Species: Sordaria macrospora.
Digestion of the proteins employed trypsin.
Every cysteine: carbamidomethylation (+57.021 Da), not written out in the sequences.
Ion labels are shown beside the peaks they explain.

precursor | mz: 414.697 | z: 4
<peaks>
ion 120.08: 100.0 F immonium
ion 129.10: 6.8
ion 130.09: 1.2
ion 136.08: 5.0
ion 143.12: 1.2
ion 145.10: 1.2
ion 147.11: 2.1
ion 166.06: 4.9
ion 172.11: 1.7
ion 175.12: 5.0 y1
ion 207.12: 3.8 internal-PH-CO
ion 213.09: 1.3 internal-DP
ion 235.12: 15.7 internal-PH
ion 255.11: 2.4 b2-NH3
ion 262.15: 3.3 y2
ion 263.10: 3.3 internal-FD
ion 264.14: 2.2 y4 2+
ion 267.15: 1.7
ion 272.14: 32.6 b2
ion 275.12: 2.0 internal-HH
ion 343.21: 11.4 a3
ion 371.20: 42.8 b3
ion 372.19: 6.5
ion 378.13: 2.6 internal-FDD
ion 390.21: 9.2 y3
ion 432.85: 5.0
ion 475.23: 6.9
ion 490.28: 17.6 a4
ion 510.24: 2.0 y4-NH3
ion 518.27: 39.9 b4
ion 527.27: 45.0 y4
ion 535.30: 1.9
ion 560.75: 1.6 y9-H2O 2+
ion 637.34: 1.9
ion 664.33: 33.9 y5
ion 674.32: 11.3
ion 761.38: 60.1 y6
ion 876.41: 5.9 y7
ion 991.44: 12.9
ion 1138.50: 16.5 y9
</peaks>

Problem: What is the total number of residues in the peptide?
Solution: The peptide is 13 residues long.

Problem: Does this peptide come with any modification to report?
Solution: Nope.

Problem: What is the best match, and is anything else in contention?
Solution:
- RDVFFDDPHHQSR (confidence 99%)

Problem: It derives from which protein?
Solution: Calpain catalytic domain-containing protein (SMACR_03222, A0A8S9A740), residues 1027 to 1039.

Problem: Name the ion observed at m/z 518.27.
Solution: At m/z 518.27: b4, corresponding to the first 4 residues (RDVF), charge 1+.

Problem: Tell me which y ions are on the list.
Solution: y1, y2, y3, y4, y5, y6, y7 and y9.